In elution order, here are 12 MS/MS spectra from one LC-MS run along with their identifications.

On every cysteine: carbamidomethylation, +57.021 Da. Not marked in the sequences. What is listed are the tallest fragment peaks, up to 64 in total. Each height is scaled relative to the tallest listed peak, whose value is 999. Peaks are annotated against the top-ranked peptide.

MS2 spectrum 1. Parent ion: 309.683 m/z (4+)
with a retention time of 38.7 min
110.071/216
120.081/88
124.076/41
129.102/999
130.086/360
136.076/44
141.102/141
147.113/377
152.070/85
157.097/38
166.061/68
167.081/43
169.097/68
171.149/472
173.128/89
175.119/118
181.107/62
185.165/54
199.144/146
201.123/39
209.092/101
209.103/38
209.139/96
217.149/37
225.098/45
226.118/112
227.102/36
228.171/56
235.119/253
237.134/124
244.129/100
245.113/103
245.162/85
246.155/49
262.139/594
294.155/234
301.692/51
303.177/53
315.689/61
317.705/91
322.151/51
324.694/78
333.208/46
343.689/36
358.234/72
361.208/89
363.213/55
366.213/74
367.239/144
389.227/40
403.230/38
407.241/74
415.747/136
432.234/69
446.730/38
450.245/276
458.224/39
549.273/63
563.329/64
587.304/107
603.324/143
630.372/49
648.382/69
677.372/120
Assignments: 110.07 [H immonium]; 129.10 [y_1-18]; 130.09 [y_1-17]; 147.11 [y_1]; 171.15 [a_2]; 181.11 [y_3^2+]; 199.14 [b_2]; 244.13 [y_2-18]; 245.11 [y_2-17]; 262.14 [y_2]; 315.69 [b_6-18^2+]; 322.15 [internal-PHS]; 324.69 [b_6^2+]; 361.21 [y_3]; 363.21 [internal-KPH]; 446.73 [y_8-17^2+]; 450.25 [internal-KPHS]; 458.22 [y_4-17]; 549.27 [internal-PHSIN]; 630.37 [b_6-18]; 648.38 [b_6]
First choice: VVKPHSINVDK (98%)
Elemental formula: C55H94N16O16; Monoisotopic mass: 1234.7034 Da; Explained intensity: 55%; Bond coverage: 5 of 10; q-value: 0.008

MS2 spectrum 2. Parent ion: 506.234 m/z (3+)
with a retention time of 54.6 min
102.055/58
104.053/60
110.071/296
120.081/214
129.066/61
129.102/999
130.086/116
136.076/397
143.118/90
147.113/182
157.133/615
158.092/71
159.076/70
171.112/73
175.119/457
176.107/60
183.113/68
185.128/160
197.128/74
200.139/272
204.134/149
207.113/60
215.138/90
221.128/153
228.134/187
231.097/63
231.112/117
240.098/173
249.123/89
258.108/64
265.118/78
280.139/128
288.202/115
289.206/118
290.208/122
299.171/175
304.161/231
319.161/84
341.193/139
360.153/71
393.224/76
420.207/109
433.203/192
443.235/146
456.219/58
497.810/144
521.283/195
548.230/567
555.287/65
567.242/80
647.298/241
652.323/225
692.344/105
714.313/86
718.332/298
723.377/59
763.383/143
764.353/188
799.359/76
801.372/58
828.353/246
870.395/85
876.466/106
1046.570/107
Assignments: 102.06 [E immonium]; 104.05 [M immonium]; 110.07 [H immonium]; 158.09 [y_1-17]; 175.12 [y_1]; 280.14 [b_3]; 304.16 [y_2]; 393.22 [b_4]; 433.20 [y_3]; 521.28 [b_5]; 548.23 [y_4]; 647.30 [y_5]; 652.32 [b_6]; 718.33 [y_6]; 799.36 [b_7]; 801.37 [y_7-64]; 870.40 [b_8]
First choice: AAHLQMM[Oxidation]AVDEER (95%)
Elemental formula: C61H101N19O22S2; Monoisotopic mass: 1515.6810 Da; Explained intensity: 32%; Bond coverage: 10 of 12; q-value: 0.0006

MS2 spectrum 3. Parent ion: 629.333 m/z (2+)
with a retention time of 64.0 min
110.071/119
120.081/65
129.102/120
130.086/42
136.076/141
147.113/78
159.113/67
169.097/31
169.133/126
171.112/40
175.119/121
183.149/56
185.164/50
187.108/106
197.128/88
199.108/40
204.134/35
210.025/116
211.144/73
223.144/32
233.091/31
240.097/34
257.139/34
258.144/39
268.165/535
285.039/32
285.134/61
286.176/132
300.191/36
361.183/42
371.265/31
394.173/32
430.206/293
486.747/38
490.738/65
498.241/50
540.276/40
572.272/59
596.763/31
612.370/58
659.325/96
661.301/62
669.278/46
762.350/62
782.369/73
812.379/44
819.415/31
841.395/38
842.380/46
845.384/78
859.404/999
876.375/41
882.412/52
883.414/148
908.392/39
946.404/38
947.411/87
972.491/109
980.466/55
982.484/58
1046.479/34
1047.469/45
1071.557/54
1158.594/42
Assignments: 110.07 [H immonium]; 136.08 [Y immonium]; 159.11 [a_2]; 169.10 [b_2-18]; 171.11 [internal-PT-28]; 175.12 [y_1]; 183.15 [internal-LP-28]; 187.11 [b_2]; 199.11 [internal-PT]; 211.14 [internal-LP]; 268.17 [b_3-18]; 286.18 [b_3]; 300.19 [internal-SVL]; 361.18 [y_3]; 430.21 [y_7^2+]; 486.75 [y_8^2+]; 498.24 [y_4]; 661.30 [y_5]; 762.35 [y_6]; 841.40 [y_7-18]; 842.38 [y_7-17]; 859.40 [y_7]; 972.49 [y_8]; 1071.56 [y_9]; 1158.59 [y_10]
First choice: VSVLPTYHGER (99%)
Elemental formula: C56H88N16O17; Monoisotopic mass: 1256.6513 Da; Explained intensity: 60%; Bond coverage: 9 of 10; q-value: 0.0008

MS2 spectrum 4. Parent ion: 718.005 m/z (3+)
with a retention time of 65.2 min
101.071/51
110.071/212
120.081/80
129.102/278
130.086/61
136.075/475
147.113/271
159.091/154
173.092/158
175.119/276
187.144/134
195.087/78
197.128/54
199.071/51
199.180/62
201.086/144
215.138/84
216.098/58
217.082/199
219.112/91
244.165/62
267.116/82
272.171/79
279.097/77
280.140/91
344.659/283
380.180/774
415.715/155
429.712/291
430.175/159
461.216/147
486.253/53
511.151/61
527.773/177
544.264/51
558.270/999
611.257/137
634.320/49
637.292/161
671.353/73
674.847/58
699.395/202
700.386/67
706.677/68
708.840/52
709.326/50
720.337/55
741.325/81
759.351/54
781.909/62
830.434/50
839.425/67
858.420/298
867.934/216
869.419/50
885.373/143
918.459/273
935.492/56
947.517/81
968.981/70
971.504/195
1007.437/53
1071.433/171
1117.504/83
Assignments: 110.07 [H immonium]; 129.10 [y_1-18]; 130.09 [y_1-17]; 147.11 [y_1]; 173.09 [internal-EA-28]; 187.14 [internal-IT-28]; 195.09 [b_2]; 197.13 [internal-IT-18]; 201.09 [internal-EA]; 215.14 [internal-IT]; 280.14 [b_5^2+]; 344.66 [b_6^2+]; 380.18 [b_7^2+]; 429.71 [b_8^2+]; 461.22 [y_4]; 486.25 [b_9^2+]; 511.15 [internal-TM[Oxidation]M[Oxidation]D]; 527.77 [b_10-18^2+]; 558.27 [y_5]; 671.35 [y_6]; 741.33 [b_13^2+]; 759.35 [b_7]; 858.42 [b_8]; 869.42 [y_8-64]; 971.50 [b_9]; 1117.50 [y_10-64]
First choice: HGLNHEAVITM[Oxidation]M[Oxidation]DLPPGCK (99%)
Elemental formula: C90H146N26O29S3; Monoisotopic mass: 2150.9911 Da; Explained intensity: 55%; Bond coverage: 10 of 18; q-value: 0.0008

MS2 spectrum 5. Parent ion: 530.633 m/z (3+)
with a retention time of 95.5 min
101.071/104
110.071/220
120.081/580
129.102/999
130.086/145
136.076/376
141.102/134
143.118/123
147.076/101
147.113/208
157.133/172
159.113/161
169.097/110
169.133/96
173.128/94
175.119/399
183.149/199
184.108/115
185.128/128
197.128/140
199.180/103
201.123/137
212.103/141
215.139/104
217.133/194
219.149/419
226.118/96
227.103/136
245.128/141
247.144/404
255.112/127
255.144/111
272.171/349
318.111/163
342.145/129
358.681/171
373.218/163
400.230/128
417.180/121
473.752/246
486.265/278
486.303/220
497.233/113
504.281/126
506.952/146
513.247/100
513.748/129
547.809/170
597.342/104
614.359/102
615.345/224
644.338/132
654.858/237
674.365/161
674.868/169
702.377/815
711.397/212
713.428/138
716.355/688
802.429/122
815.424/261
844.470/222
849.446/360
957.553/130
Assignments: 110.07 [H immonium]; 141.10 [a_2]; 169.10 [b_2]; 175.12 [y_1]; 486.27 [y_4]; 506.95 [y_13^3+]; 547.81 [y_9^2+]; 597.34 [y_10^2+]; 614.36 [y_5]; 654.86 [y_11^2+]; 711.40 [y_12^2+]; 713.43 [y_6]; 844.47 [y_7]; 957.55 [y_8]
First choice: APIDVHLMVKPVDR (99%)
Elemental formula: C71H120N20O19S; Monoisotopic mass: 1588.8759 Da; Explained intensity: 19%; Bond coverage: 11 of 13; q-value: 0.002

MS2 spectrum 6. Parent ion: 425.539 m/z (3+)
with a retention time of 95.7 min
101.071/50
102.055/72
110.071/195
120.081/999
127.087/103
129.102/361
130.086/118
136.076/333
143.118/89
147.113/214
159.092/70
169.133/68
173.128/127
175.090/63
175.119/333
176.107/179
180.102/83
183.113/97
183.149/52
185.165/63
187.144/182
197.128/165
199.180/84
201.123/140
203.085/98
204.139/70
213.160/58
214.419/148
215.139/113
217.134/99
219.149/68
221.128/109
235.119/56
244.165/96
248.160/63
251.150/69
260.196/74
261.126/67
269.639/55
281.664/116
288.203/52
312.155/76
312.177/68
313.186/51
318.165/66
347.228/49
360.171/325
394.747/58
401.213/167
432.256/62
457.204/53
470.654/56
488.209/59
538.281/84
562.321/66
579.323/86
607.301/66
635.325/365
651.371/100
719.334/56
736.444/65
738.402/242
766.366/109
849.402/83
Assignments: 102.06 [E immonium]; 110.07 [H immonium]; 120.08 [F immonium]; 175.12 [y_1]; 221.13 [a_2]; 261.13 [y_4-17^2+]; 269.64 [y_4^2+]; 318.17 [y_5^2+]; 401.21 [y_3]; 457.20 [y_7^2+]; 635.33 [y_5]; 766.37 [y_6]; 849.40 [y_7-64]
First choice: FTIM[Oxidation]MPHPER (90%); alternatively FTIMM[Oxidation]PHPER (5%)
Localization is not certain.
Elemental formula: C56H87N15O15S2; Monoisotopic mass: 1273.5947 Da; Explained intensity: 33%; Bond coverage: 6 of 9; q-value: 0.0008

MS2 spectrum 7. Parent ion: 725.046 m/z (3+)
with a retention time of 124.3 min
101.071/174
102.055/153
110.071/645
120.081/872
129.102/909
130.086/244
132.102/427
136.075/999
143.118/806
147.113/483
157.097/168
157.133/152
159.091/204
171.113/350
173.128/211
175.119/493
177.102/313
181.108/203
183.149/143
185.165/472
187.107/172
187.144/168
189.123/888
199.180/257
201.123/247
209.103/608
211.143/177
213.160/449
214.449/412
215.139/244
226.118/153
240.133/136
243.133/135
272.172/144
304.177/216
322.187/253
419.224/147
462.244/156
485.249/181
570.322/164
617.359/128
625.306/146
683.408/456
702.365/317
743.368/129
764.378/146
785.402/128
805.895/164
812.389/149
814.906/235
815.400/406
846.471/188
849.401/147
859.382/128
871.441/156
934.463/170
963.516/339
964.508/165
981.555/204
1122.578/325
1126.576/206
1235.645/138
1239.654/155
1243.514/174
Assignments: 101.07 [Q immonium]; 102.06 [E immonium]; 132.10 [y_1]; 136.08 [Y immonium]; 171.11 [y_2-18]; 189.12 [y_2]; 570.32 [b_5]; 683.41 [b_6]; 764.38 [b_12^2+]; 805.90 [b_13-18^2+]; 814.91 [b_13^2+]; 815.40 [b_13^2+ M+1]; 846.47 [b_7]; 871.44 [b_14^2+]; 934.46 [b_16-18^2+]; 1235.65 [b_10]
First choice: KIEAQIYM[Oxidation]NKYETLGSVGL (99%)
Elemental formula: C97H157N23O31S; Monoisotopic mass: 2172.1137 Da; Explained intensity: 28%; Bond coverage: 9 of 18; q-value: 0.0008

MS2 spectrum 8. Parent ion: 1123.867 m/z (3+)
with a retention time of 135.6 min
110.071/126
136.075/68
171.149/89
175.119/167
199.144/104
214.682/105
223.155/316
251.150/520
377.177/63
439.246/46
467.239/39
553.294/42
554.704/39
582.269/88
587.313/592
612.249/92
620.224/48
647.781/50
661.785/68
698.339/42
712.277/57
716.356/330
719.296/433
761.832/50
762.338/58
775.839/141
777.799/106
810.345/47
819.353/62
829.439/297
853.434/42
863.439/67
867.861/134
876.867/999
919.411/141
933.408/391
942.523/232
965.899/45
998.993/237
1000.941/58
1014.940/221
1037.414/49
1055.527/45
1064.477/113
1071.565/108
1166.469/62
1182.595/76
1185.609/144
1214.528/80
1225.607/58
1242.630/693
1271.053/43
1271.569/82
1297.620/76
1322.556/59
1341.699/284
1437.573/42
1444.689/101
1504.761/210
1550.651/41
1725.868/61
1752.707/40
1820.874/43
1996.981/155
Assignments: 110.07 [H immonium]; 136.08 [Y immonium]; 175.12 [y_1]; 377.18 [y_3]; 587.31 [y_5]; 698.34 [y_6-18]; 716.36 [y_6]; 775.84 [b_14^2+]; 810.35 [b_15-18^2+]; 819.35 [b_15^2+]; 829.44 [y_7]; 867.86 [b_16-18^2+]; 876.87 [b_16^2+]; 933.41 [b_17^2+]; 942.52 [y_8]; 1014.94 [b_18^2+]; 1064.48 [b_19^2+]; 1071.57 [y_9]; 1185.61 [y_10]; 1214.53 [b_22^2+]; 1225.61 [y_11-17]; 1242.63 [y_11]; 1341.70 [y_12]; 1504.76 [y_13]
First choice: VIMHDCGTHEGVDVSDIYVGNELIEPLSDR (90%)
Elemental formula: C143H225N39O51S2; Monoisotopic mass: 3368.5653 Da; Explained intensity: 59%; Bond coverage: 14 of 29; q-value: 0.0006

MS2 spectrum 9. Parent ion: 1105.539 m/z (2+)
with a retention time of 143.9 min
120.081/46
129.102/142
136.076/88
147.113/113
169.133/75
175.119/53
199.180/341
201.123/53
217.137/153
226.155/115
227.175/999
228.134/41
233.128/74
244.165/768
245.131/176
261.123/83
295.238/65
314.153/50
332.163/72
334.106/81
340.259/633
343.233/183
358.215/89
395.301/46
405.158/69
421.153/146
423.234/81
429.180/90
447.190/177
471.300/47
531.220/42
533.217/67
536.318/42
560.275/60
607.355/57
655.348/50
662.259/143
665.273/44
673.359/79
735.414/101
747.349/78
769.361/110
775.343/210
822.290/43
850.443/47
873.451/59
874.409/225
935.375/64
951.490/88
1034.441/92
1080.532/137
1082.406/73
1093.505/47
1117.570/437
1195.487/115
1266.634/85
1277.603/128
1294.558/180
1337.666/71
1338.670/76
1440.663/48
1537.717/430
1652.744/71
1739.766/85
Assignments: 120.08 [F immonium]; 129.10 [y_1-18]; 147.11 [y_1]; 199.18 [a_2]; 217.14 [internal-LM-28]; 226.16 [y_2-18]; 227.18 [b_2]; 233.13 [internal-P[Oxidation]F-28]; 244.17 [y_2]; 245.13 [internal-LM]; 261.12 [internal-P[Oxidation]F]; 314.15 [internal-LMS-18]; 332.16 [internal-LMS]; 334.11 [internal-MSD]; 340.26 [b_3]; 343.23 [y_3]; 358.22 [internal-LLM]; 405.16 [internal-FCP]; 421.15 [internal-P[Oxidation]FC]; 447.19 [internal-LMSD]; 471.30 [b_4]; 531.22 [internal-CQEI]; 533.22 [internal-PFCQ]; 655.35 [b_6-18]; 662.26 [internal-PFCQE]; 665.27 [internal-P[Oxidation]FCPF]; 673.36 [b_6]; 769.36 [y_12^2+]; 775.34 [internal-PFCQEI]; 873.45 [y_7]; 1093.51 [b_9]; 1117.57 [y_9]; 1277.60 [y_10]; 1537.72 [y_12]; 1652.74 [y_13]; 1739.77 [y_14]
First choice: ILLMSDP[Oxidation]FCPFCQEIVPK (99%)
Elemental formula: C100H156N22O28S3; Monoisotopic mass: 2209.0622 Da; Explained intensity: 74%; Bond coverage: 11 of 17

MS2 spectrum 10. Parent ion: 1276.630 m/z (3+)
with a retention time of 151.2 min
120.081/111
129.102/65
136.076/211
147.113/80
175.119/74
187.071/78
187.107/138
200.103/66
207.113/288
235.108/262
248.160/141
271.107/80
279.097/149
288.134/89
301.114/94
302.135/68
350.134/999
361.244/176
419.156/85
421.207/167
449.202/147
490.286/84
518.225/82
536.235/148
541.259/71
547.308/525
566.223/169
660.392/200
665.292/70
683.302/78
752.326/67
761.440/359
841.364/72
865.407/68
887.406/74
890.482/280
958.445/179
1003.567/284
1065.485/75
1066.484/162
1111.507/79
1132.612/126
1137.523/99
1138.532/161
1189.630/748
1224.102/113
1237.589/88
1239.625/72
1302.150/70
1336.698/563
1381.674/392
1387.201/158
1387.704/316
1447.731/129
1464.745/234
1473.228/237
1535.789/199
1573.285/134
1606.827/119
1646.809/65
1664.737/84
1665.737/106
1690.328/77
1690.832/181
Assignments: 120.08 [F immonium]; 129.10 [y_1-18]; 136.08 [Y immonium]; 147.11 [y_1]; 187.07 [internal-AD]; 187.11 [internal-VS]; 200.10 [internal-AQ]; 207.11 [a_2]; 235.11 [b_2]; 248.16 [y_2]; 279.10 [internal-YD]; 301.11 [internal-DAN]; 302.14 [internal-DVS]; 350.13 [b_3]; 361.24 [y_3]; 421.21 [a_4]; 449.20 [b_4]; 490.29 [y_4]; 518.23 [b_5-18]; 536.24 [b_5]; 541.26 [internal-PGSLAD]; 547.31 [y_5]; 660.39 [y_6]; 665.29 [b_6-18]; 683.30 [b_6]; 752.33 [b_7-18]; 761.44 [y_7]; 865.41 [b_8-18]; 890.48 [y_8]; 1003.57 [y_9]; 1132.61 [y_10]; 1138.53 [b_23-17^2+]; 1189.63 [y_11]; 1224.10 [y_24^2+]; 1237.59 [b_25-18^2+]; 1302.15 [y_25^2+]; 1336.70 [y_12]; 1381.67 [b_13]; 1387.20 [y_27^2+]; 1387.70 [y_27^2+ M+1]; 1447.73 [y_13-17]; 1464.75 [y_13]; 1473.23 [y_29^2+]; 1535.79 [y_14]; 1573.29 [y_31^2+]; 1606.83 [y_15]; 1646.81 [y_32^2+]; 1690.33 [y_33^2+]; 1690.83 [y_33^2+ M+1]
First choice: AYDVSFSLGDGLRPGSLADANDAAQFGELETLGELTK (99%)
Elemental formula: C167H259N43O60; Monoisotopic mass: 3826.8537 Da; Explained intensity: 87%; Bond coverage: 24 of 36; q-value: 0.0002

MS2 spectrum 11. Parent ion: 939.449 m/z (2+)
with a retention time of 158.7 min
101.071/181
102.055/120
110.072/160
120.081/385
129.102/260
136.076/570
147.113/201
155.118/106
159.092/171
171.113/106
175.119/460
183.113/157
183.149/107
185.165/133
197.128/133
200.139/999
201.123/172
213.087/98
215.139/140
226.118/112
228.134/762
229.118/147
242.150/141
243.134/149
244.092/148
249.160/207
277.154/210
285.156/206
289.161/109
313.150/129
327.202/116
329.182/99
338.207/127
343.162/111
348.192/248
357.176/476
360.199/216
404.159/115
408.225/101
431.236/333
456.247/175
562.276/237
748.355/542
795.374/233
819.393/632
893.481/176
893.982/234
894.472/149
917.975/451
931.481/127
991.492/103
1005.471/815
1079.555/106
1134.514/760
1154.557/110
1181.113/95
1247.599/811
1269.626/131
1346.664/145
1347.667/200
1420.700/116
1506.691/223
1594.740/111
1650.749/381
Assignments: 102.06 [E immonium]; 159.09 [W immonium]; 171.11 [internal-LG]; 175.12 [y_1]; 200.14 [a_2]; 215.14 [internal-IE-28]; 228.13 [b_2]; 243.13 [internal-IE]; 285.16 [b_3]; 289.16 [y_2]; 360.20 [y_3]; 404.16 [internal-GSCV]; 431.24 [y_4]; 562.28 [y_5]; 748.36 [y_6]; 819.39 [y_7]; 1005.47 [y_8]; 1134.51 [y_9]; 1247.60 [y_10]; 1346.66 [y_11]; 1347.67 [y_11 M+1]; 1506.69 [y_12]; 1650.75 [y_14]
First choice: NLGSCVIEWAWMAANR (90%)
Elemental formula: C82H124N24O23S2; Monoisotopic mass: 1876.8713 Da; Explained intensity: 54%; Bond coverage: 14 of 15; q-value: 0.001

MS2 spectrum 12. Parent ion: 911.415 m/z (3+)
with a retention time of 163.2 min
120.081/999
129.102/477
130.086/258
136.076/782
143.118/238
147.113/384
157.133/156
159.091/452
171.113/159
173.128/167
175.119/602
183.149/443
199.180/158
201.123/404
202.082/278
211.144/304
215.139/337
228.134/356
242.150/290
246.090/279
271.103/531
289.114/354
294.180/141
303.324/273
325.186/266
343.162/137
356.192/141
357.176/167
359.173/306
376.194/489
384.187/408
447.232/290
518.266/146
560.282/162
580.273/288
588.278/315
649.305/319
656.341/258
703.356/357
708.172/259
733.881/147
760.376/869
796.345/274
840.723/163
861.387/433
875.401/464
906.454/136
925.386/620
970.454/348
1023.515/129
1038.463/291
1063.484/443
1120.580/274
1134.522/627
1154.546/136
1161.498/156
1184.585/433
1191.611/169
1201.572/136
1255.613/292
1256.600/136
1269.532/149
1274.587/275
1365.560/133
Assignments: 136.08 [Y immonium]; 159.09 [W immonium]; 175.12 [y_1]; 202.08 [b_2]; 242.15 [internal-GLA]; 271.10 [b_3-18]; 289.11 [b_3]; 376.19 [y_4]; 384.19 [b_4-18]; 447.23 [y_5]; 518.27 [y_6]; 560.28 [a_5]; 588.28 [b_5]; 649.31 [y_7]; 796.35 [y_8]; 861.39 [y_9-64]; 925.39 [y_9]; 1038.46 [y_10]; 1269.53 [y_12]; 1365.56 [y_13-64]
First choice: SNSLWPLTYGLACCAIEM[Oxidation]MAAGGSR (95%)
Elemental formula: C115H182N32O37S4; Monoisotopic mass: 2731.2226 Da; Explained intensity: 36%; Bond coverage: 12 of 24; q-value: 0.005

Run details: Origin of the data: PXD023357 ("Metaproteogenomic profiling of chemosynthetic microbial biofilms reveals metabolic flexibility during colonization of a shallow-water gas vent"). Recorded for this sample: organism: microbial mat metagenome (Epsilon- and Gammaproteobacteria); material: filamentous microbial biofilm; setting: shallow-water marine gas vent, about 3 m depth; extract: total protein, Laemmli buffer and urea, in-gel trypsin digest; method: label-free nanoLC-MS/MS, C18, Q Exactive HF, data-dependent acquisition. For digestion, trypsin was used.